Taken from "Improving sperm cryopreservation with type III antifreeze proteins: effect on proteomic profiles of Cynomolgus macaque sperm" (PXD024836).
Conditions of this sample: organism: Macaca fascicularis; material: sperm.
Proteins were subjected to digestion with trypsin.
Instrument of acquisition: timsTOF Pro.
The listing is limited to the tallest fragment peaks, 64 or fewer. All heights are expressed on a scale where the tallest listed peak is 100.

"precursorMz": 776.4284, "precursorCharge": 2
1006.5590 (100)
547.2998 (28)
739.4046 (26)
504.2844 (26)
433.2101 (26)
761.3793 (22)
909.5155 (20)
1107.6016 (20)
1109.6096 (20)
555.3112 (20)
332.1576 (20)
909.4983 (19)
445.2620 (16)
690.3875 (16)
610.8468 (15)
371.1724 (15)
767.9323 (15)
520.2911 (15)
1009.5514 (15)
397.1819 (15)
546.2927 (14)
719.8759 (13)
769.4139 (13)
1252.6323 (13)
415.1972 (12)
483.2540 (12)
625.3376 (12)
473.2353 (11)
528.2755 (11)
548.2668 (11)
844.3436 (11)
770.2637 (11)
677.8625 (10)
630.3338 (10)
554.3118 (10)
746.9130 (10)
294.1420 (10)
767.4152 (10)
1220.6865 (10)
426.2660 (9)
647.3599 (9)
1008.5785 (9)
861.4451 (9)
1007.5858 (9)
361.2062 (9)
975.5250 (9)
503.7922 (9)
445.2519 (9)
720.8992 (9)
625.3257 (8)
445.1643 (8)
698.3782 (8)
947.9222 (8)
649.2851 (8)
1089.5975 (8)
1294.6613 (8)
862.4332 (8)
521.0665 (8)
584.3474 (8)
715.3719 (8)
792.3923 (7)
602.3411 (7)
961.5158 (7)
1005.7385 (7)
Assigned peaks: 361.21 is y3 +DVK, 602.34 is y5 +LQ, 739.40 is y6 +H, 909.52 is y8 +GI, 1006.56 is y9 +P, 503.79 is y9^2+, 1107.60 is y10 +T, 554.31 is y10^2+, 1220.69 is y11 +L, 610.85 is y11^2+, 719.88 is y13^2+ +SM, 332.16 is b3 +LSM, 445.25 is b4 +L, 546.29 is b5 +T, 584.35 is y5-H2O, 1089.60 is y10-H2O, 528.28 is b5-H2O, 625.34 is b6-H2O, 767.42 is prec-H2O^2+, 767.93 is prec-NH3^2+, 433.21 is int SMLT
Candidate peptides:
* LSMLTPGIHLQDVK	99%
Modifications: none
Elemental formula: C69H118N18O20S
Error: -4.4 ppm
Share of listed intensity explained: 42%
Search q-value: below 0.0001
Neutral mass: 1550.842 Da
Order not fixed by the main ion series: S2-M3, G7-I8, L10-Q11, D12-K14